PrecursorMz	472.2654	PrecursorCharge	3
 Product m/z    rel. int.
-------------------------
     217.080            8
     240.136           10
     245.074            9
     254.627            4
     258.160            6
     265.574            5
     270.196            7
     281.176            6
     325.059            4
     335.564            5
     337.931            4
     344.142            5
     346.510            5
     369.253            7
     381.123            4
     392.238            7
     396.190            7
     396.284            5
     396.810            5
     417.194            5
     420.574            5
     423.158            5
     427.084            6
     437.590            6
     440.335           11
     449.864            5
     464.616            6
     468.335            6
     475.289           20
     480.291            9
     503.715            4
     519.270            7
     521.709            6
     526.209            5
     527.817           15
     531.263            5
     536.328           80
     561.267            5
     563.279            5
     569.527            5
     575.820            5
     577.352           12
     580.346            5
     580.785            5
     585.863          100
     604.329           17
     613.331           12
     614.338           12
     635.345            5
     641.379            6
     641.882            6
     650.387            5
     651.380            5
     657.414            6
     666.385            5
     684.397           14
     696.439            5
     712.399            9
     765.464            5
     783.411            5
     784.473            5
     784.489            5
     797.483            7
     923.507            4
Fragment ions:
m/z 475.29: y4
m/z 604.33: y5 +E
m/z 536.33: y9++
m/z 585.86: y10++ +V
m/z 650.39: y11++ +E
m/z 245.07: b2 +DE
m/z 344.14: b3 +V
m/z 613.33: b5 +LR
m/z 712.40: b6 +V
m/z 527.82: y9-NH3++
m/z 577.35: y10-NH3++
m/z 641.38: y11-H2O++
m/z 217.08: a2
m/z 641.88: y11-H2O++ isotope
Shortlist:
1. DEVLRVVESLQK	99%
Modified residues: none
Monoisotopic mass: 1413.7827 Da
Cleavages seen: 7 of 11
Observed mass: 1413.774 Da
Order taken from the database: L4-R5, S9-K12

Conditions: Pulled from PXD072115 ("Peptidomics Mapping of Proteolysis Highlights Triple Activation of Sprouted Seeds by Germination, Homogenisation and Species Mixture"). The study examines how germination, homogenisation of sprouts and co-incubation of homogenates from different species enhance proteolysis of seed proteins. Peptides released from chickpea, lentil, mung bean and broccoli were profiled in soaked seeds, sprouted seeds, and homogenised sprouts incubated alone or mixed with other species. These spectra were measured on timsTOF Pro.